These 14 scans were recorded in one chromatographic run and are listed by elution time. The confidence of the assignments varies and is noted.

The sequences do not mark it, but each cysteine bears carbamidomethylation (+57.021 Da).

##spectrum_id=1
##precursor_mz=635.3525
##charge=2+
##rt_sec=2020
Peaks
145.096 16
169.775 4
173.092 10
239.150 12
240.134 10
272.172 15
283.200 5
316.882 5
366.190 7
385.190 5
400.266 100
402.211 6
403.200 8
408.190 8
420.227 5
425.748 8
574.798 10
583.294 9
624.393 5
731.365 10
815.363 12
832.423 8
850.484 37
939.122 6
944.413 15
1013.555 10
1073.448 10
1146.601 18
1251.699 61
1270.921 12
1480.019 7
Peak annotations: 239.150 b2-H2O | 240.134 b2-NH3 | 402.211 b3-H2O | 403.200 b3-NH3 | 420.227 b3 | 425.748 y7 2+ | 624.393 y5 | 850.484 y7 | 1013.555 y8
Peptide matches:
- QKYPEHAIRK (90%)
Error: -6.7 ppm
Probable co-eluting peptide: TAQRDNEEETTDDPRK, charge 3, m/z 635.62; its peaks: 173.092 b2 | 400.266 y3 | 731.365 y6 | 815.363 b7 | 1073.448 b9

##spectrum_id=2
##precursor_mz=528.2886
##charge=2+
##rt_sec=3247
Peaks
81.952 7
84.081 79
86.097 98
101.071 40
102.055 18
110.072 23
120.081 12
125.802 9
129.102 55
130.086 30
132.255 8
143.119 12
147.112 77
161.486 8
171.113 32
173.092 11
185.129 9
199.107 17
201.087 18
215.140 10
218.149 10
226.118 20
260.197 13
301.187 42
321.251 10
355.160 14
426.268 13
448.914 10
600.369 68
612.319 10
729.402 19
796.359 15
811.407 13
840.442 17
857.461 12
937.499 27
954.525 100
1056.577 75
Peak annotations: 84.081 Imm-K-NH3 | 86.097 Imm-L/I | 101.071 Imm-Q | 102.055 Imm-E | 129.102 y1-H2O | 130.086 y1-NH3 | 147.112 y1 | 171.113 a2 | 199.107 b2 | 226.118 internal PQ | 260.197 y2 | 355.160 internal PQE | 600.369 y6 | 729.402 y7 | 840.442 y8-NH3 | 857.461 y8 | 937.499 y9-NH3 | 954.525 y9
Peptide matches:
- TPQEPGSVLK (99%)
Error: -3.1 ppm
Protein's organism: Rattus norvegicus

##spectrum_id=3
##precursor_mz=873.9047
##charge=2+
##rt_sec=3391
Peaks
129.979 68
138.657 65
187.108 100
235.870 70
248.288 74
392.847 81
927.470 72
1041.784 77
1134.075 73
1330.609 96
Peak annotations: 187.108 b2 | 927.470 y8 | 1330.609 y12
Peptide matches:
- SVTESSTQTSSSINYR (60%)

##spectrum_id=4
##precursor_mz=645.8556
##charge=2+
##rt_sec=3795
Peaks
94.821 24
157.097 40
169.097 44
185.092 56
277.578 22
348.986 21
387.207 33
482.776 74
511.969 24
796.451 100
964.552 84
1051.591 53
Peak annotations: 157.097 internal PS-CO | 169.097 internal AP | 185.092 internal PS | 482.776 y10 2+ | 796.451 y8 | 964.552 y10 | 1051.591 y11
Peptide matches:
- AAPSPAPAEAAPLK (60%)

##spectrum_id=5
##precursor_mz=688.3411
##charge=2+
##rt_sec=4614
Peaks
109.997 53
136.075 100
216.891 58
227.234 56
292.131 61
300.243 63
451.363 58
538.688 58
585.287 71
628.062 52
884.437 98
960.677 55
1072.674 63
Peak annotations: 136.075 Imm-Y | 292.131 b2 | 585.287 y4 | 884.437 y7
Peptide matches:
- YQTVIADICHR (90%)
Error: -2.7 ppm

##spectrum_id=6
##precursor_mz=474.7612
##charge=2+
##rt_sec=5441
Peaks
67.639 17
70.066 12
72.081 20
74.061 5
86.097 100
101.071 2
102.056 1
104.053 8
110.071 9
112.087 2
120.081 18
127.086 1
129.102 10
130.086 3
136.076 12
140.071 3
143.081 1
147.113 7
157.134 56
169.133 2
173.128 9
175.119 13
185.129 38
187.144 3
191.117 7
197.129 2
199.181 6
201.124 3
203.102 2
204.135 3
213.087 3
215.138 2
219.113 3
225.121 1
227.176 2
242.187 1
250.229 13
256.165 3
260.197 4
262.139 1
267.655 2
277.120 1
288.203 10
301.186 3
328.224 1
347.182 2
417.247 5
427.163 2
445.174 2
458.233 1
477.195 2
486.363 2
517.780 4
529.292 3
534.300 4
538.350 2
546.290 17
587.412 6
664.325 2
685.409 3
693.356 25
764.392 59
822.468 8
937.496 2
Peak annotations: 86.097 Imm-L/I | 102.056 Imm-E | 112.087 Imm-R-NH3 | 120.081 Imm-F | 157.134 a2 | 175.119 y1 | 185.129 b2 | 191.117 internal AF-CO | 219.113 internal AF | 256.165 b3 | 277.120 internal FE | 288.203 y2 | 347.182 y5 2+ | 417.247 y3 | 477.195 internal AFEE | 546.290 y4 | 693.356 y5 | 764.392 y6
Peptide matches:
- ALAFEELR (99%)
Error: +0.2 ppm

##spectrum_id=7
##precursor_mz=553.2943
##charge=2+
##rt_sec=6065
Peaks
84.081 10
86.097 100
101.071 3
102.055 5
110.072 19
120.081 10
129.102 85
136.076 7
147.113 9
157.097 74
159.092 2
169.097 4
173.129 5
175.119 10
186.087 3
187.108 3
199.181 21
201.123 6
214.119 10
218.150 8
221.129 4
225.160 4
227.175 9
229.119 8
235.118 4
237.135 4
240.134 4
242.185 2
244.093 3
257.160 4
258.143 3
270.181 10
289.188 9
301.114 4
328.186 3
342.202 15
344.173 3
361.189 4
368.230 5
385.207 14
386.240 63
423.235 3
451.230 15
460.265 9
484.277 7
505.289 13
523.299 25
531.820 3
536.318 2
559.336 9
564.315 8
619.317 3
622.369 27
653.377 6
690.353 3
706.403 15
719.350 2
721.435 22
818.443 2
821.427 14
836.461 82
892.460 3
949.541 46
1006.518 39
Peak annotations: 120.081 Imm-F | 129.102 a2 | 157.097 b2 | 159.092 Imm-W | 175.119 y1 | 186.087 internal GGA | 214.119 b3 | 244.093 internal GAD | 301.114 internal GGAD | 344.173 y2-NH3 | 460.265 y3 | 559.336 y4 | 706.403 y5 | 821.427 y6 | 892.460 y7 | 1006.518 y9
Peptide matches:
- VGGADFVVWR (99%)
Error: +2.2 ppm

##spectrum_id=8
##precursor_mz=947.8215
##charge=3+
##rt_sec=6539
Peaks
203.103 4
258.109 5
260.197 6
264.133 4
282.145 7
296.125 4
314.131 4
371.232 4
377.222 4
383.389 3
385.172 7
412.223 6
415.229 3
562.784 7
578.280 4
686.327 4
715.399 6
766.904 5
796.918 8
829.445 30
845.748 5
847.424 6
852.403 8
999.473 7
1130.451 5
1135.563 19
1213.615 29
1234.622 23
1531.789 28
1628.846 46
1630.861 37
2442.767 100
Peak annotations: 203.103 b2 | 258.109 internal QE | 260.197 y2 | 264.133 internal PPS-H2O | 282.145 internal PPS | 371.232 y3-H2O | 385.172 internal PSEA | 415.229 b8 2+ | 562.784 b11-H2O 2+ | 715.399 b7 | 829.445 b8 | 1135.563 y9 | 1213.615 b12 | 1234.622 y10 | 1531.789 y13 | 1628.846 y14
Peptide matches:
- TTSKPSINPSEAPPSIVNEDFLQELK (90%)
Error: -0.6 ppm
Protein's organism: Rattus norvegicus

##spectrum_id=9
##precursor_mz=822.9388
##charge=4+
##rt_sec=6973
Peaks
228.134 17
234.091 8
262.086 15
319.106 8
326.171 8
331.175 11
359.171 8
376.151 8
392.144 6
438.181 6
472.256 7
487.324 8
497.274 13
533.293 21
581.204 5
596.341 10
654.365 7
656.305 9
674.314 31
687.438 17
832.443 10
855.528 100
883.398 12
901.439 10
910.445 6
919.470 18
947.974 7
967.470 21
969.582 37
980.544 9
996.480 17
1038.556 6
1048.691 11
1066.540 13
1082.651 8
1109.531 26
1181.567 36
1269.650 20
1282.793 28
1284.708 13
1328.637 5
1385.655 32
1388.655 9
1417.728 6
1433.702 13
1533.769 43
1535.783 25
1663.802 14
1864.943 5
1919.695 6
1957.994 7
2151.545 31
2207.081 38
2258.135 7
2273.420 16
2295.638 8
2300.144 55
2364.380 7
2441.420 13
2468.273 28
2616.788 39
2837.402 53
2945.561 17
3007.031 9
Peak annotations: 326.171 internal PVE | 359.171 internal PGGF | 472.256 internal PGGFL | 487.324 y4 | 497.274 internal PASLQ | 596.341 internal PASLQV | 654.365 b5 | 687.438 y6 | 855.528 y8 | 969.582 y9 | 1082.651 y10 | 1109.531 b9 | 1284.708 y12 | 1533.769 b13 | 2207.081 b20
Peptide matches:
- LFQHKNPEDPVEVPGGFLSDLNPASLQVIK (90%)
Error: +2.1 ppm
Probable co-eluting peptide: TCGFDFSGALEDISK, charge 2, m/z 823.87; its peaks: 262.086 b2 | 319.106 b3 | 581.204 b5 | 832.443 y8 | 919.470 y9 | 1066.540 y10 | 1181.567 y11 | 1328.637 y12 | 1385.655 y13

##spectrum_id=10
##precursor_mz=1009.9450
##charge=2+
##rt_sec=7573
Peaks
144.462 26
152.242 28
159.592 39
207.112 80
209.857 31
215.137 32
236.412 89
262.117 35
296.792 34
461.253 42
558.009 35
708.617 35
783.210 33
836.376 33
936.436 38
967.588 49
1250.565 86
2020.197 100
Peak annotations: 207.112 a2 | 461.253 y3 | 836.376 y6 | 1250.565 y9
Peptide matches:
- SFFNCLWEVCSQWQK (60%)

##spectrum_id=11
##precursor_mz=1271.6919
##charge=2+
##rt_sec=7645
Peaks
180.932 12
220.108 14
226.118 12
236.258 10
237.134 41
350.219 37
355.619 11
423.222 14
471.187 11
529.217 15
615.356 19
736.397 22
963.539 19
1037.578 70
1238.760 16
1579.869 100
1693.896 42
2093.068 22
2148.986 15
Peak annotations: 237.134 b2 | 350.219 b3 | 423.222 internal PPVE | 615.356 y5 | 736.397 b7 | 963.539 b9 | 1037.578 y9 | 1579.869 y14 | 1693.896 y15
Peptide matches:
- VHLTGIDINPNALFPPVEFPVPR (90%)
Error: -2.0 ppm
Protein's organism: Rattus norvegicus

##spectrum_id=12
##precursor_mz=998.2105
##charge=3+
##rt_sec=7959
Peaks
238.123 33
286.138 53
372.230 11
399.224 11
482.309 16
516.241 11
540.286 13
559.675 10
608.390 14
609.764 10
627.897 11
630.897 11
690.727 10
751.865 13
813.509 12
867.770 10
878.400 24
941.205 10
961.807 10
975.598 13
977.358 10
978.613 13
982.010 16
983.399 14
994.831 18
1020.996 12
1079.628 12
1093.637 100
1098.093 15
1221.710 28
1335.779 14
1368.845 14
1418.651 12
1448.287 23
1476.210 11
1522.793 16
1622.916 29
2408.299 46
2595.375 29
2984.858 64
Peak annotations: 286.138 b3 | 399.224 b4 | 482.309 y4 | 1093.637 y11 | 1221.710 y12 | 1335.779 y13 | 1622.916 y15 | 2408.299 y22
Peptide matches:
- LGDLWTLDIETLTWNKPSLSGVAPLPR (90%)
Error: +0.9 ppm
Protein's organism: Rattus norvegicus

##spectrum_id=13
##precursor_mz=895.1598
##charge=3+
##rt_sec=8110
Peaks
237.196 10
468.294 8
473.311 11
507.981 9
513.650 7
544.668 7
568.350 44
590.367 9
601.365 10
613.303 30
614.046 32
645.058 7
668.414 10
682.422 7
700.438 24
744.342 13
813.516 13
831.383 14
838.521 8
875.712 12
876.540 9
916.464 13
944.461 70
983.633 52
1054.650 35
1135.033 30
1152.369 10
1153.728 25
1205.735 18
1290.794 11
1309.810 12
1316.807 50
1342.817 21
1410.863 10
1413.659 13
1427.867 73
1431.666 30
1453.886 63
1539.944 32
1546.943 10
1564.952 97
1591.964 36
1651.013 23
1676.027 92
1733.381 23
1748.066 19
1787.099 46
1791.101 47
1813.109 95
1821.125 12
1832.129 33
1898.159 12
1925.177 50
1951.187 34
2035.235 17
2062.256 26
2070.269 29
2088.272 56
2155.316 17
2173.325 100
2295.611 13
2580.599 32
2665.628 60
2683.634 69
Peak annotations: 473.311 y4 | 601.365 y5 | 613.303 b12-H2O 2+ | 700.438 y6 | 744.342 b7 | 813.516 y7 | 831.383 b8 | 916.464 a9 | 944.461 b9 | 983.633 y9 | 1054.650 y10 | 1153.728 y11 | 1309.810 y13 | 1413.659 b14-H2O | 1431.666 b14
Peptide matches:
- REGVCAASLPTTMGVVAGILVQNVLK (90%)
Error: +0.6 ppm
Protein's organism: Rattus norvegicus

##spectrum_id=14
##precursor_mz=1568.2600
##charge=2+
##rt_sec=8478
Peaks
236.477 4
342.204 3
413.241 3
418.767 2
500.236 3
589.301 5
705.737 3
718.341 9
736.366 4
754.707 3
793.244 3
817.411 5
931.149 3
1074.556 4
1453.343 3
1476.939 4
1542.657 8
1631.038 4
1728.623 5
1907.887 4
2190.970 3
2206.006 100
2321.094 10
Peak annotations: 342.204 internal LEV | 413.241 internal ALEV | 589.301 b6 | 718.341 b7 | 736.366 y6 | 817.411 b8 | 1074.556 y9 | 2206.006 y20
Peptide matches:
- AFADALEVIPMALSENSGMNPIQTMTEVR (60%)

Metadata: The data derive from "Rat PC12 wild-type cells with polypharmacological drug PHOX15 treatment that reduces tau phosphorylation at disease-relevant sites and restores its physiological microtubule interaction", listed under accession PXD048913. The sample comes from Rattus norvegicus. Proteins were cut into peptides with trypsin. Spectra were acquired on Q Exactive.